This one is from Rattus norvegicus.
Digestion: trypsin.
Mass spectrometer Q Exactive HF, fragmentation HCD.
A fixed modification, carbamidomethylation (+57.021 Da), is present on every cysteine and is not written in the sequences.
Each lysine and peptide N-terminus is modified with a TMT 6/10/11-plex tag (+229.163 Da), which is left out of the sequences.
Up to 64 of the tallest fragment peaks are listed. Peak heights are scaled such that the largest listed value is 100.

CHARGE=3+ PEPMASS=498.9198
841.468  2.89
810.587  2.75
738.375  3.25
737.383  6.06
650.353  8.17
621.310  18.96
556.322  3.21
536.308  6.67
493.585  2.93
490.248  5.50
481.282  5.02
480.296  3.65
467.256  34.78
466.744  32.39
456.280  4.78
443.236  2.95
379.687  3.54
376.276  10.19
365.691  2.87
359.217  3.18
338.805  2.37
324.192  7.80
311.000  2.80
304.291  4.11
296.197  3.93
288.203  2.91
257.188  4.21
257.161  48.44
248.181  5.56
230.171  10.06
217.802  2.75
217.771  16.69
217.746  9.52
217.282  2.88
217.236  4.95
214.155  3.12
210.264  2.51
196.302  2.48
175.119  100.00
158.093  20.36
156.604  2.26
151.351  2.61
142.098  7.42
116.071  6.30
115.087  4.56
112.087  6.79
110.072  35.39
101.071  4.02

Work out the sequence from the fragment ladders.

Precursor m/z = 498.9198, charge = 3+, neutral mass = 1493.738 Da.

y series, read from the C-terminus, starting from water plus a proton (19.018):
y1 376.276: +357.258 = K(+229.16)
y2 536.308: +160.032 = C(+57.02)
y3 650.353: +114.045 = N
y4 737.383: +87.030 = S
Last y ion to whole peptide (MH+): 757.36 = residues not identified by this step

The b ladder begins at 1.007 (a proton) and is read from the N-terminus:
b1 359.217: +358.210 = E with the terminal +229.16
b3 621.310: +262.093 = a gap (could be D + F, or M + M, in either order)

Across the two ladders, b 621.310 to the complement of y 737.383: 137.06 = H

Reading, N- to C-terminus: E(262.093 Da)HSNCK (unresolved stretches are given as masses).

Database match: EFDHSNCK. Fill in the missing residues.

FD accounts for the 262.093 gap (calc. 262.095).
Total: 1493.734 Da calculated, 1493.738 Da from the precursor.

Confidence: 99%
Matched peaks:
110.072 imm. H
230.171 whole tag
359.217 b1
376.276 y1
379.687 b4^2+
536.308 y2
621.310 b3
650.353 y3
737.383 y4